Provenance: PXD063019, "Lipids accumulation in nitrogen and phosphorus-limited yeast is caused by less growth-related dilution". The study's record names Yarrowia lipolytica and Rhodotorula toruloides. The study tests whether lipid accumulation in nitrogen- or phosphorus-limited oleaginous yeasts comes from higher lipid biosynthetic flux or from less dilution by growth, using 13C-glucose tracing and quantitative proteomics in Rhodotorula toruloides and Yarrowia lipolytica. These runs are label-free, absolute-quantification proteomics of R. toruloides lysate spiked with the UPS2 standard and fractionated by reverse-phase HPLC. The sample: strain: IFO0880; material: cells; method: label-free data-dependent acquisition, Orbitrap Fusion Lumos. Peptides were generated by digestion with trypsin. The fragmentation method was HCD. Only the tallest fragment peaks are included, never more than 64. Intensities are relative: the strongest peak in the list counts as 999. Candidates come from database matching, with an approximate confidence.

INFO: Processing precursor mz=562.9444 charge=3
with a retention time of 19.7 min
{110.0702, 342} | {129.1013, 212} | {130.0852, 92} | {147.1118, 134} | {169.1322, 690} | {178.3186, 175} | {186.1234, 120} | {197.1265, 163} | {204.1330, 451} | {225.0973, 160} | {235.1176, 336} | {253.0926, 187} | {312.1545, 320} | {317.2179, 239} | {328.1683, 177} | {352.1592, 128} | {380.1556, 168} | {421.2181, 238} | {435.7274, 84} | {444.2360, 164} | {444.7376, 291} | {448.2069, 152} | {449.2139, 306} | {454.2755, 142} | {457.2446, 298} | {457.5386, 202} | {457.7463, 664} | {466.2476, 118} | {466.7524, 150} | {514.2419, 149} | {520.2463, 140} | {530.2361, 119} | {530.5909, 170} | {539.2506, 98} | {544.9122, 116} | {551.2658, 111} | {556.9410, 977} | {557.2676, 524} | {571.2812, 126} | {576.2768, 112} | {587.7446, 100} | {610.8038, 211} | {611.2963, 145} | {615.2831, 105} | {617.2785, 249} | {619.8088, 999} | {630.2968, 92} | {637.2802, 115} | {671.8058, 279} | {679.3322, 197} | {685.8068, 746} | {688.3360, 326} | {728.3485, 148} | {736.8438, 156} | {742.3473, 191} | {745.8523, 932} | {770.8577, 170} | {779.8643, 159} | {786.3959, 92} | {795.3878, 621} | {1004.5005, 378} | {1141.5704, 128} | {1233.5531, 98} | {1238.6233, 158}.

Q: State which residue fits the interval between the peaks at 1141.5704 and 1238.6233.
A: Spacing 97.0529 -> proline (P), residue mass 97.0528.

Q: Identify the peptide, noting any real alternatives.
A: PVDHPHGGGNHQHIGK
Probability correct: 0.99
Runners-up: none found

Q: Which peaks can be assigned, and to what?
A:
  110.0702 imm. H
  129.1013 y1-H2O+
  130.0852 y1-NH3+
  147.1118 y1+
  169.1322 a2+
  186.1234 y2-H2O+
  197.1265 b2+
  204.1330 y2+
  225.0973 DH-CO internal
  235.1176 HP internal
  253.0926 DH internal
  312.1545 b3+
  317.2179 y3+
  352.1592 VDH internal
  421.2181 a4+
  449.2139 b4+
  454.2755 y4+
  530.5909 y15+++
  556.9410 parent-H2O+++
  557.2676 parent-NH3+++
  571.2812 y11++
  611.2963 y12-NH3++
  617.2785 b12++
  619.8088 y12++
  685.8068 b13++
  688.3360 y13++
  736.8438 y14-H2O++
  742.3473 b14++
  745.8523 y14++
  770.8577 b15++
  795.3878 y15++
  1004.5005 y10+
  1141.5704 y11+
  1233.5531 b12+
  1238.6233 y12+